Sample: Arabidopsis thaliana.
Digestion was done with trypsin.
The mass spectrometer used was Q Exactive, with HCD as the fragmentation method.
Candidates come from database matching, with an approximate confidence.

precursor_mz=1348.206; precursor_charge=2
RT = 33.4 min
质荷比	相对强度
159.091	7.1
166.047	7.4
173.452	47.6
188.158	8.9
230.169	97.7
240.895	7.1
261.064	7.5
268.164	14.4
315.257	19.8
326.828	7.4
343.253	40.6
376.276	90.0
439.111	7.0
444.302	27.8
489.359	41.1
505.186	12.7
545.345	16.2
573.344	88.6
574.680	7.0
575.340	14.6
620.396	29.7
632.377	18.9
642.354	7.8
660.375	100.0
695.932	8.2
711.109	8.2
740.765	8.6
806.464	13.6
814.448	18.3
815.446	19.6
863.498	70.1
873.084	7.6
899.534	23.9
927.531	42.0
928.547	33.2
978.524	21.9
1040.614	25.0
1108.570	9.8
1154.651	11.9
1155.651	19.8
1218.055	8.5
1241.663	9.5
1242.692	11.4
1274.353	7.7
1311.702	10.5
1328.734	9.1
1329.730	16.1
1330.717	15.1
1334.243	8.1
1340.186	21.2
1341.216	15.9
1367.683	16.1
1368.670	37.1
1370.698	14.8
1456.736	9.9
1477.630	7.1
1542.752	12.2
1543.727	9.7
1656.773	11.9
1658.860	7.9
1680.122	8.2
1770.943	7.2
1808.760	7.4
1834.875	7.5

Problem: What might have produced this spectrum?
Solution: (+229.16)-LTESPGLINSSPYEDGWMIK(+229.16)
Match confidence: almost certain, 99%

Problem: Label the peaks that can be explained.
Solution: 376.276: y1, 489.359: y2, 620.396: y3, 863.498: y5, 978.524: y6, 1367.683: y9, 343.253: b1, 444.302: b2, 573.344: b3, 660.375: b4, 814.448: b6, 927.531: b7, 1040.614: b8, 1154.651: b9, 1328.734: b11, 1311.702: b11-17, 315.257: a1, 545.345: a3, 632.377: a4, 899.534: a7, 268.164: internal PGL, 159.091: immonium W, 230.169: whole tag

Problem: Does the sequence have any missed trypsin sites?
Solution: Count: 0.

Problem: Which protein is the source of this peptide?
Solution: Glycine cleavage system H protein 3, mitochondrial (GDH3, Q9LQL0), residues 118 to 137 (shared; other genes: 3).